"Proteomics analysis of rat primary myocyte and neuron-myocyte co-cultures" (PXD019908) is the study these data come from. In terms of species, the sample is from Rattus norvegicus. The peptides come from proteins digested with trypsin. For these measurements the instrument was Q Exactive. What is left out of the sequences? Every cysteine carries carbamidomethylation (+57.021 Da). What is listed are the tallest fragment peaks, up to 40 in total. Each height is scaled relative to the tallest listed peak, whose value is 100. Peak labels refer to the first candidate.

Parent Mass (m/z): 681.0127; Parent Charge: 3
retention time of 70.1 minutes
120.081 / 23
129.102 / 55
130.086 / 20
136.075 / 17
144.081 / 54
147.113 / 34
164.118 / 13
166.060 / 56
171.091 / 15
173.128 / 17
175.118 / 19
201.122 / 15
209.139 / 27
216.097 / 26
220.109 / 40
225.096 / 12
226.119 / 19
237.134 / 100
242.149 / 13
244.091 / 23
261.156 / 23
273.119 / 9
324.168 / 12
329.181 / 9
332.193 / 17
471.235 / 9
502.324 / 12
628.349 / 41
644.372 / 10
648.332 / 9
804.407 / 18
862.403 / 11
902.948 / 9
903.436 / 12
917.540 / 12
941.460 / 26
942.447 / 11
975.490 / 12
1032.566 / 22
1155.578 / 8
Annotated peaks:
- F immonium, 120.081
- y1-H2O, 129.102
- y1-NH3, 130.086
- y1, 147.113
- a2, 209.139
- b2, 237.134
- y2, 261.156
- b3, 324.168
- internal SLQ, 329.181
- y3, 332.193
- y8++, 471.235
- y6, 644.372
- y7, 804.407
- y16++, 902.948
- y8, 941.460
Possible identities:
- VHSSSLQFTLHCALQANK | secure
Monoisotopic mass: 2040.0211 Da
Mass error: -2.4 ppm
Matched intensity: 44%
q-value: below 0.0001
Protein's organism: Rattus norvegicus
Neutral mass: 2040.016 Da